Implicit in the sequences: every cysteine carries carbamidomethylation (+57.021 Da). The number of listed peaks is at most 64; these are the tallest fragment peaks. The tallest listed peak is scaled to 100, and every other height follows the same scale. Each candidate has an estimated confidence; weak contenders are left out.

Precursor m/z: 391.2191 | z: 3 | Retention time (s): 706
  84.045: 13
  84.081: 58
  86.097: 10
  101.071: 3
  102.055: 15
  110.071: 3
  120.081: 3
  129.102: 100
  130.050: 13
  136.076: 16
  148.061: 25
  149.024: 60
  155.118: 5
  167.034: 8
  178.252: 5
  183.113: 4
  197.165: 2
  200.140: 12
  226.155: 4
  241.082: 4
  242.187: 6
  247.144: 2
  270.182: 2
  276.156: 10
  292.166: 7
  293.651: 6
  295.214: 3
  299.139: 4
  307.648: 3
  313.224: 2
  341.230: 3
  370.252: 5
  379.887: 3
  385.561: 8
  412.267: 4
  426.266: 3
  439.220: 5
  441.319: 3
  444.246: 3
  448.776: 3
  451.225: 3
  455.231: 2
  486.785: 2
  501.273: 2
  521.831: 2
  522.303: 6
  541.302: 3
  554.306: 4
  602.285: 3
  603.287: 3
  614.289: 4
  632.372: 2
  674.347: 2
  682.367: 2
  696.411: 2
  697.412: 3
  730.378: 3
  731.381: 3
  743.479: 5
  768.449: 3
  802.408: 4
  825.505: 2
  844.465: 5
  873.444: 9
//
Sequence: VAKAQQLREE (strong, 90%)
PTMs: none; Formula: C49H86N16O17; Monoisotopic mass: 1170.6357 Da; Bond coverage: 5 of 9; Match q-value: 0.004; From protein: Plectin (PLEC, Q15149); Protein positions: 2661-2670; Observed mass: 1170.635 Da
Identified fragments: 84.081 immonium K-NH3, 148.061 y1, 102.055 immonium E, 130.050 y1-H2O, 84.045 immonium E-H2O, 86.097 immonium L/I, 873.444 y7, 802.408 y6, 101.071 immonium Q, 501.273 y8 2+, 674.347 y5

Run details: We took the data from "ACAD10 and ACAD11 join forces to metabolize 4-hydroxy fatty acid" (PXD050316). The analysed material came from Homo sapiens. Sample details: material: cell lysate affinity pull-down; extract: anti-HA pull-down. Digestion enzyme: Glu-C. Fragment spectra were generated by HCD and measured on Orbitrap Fusion Lumos.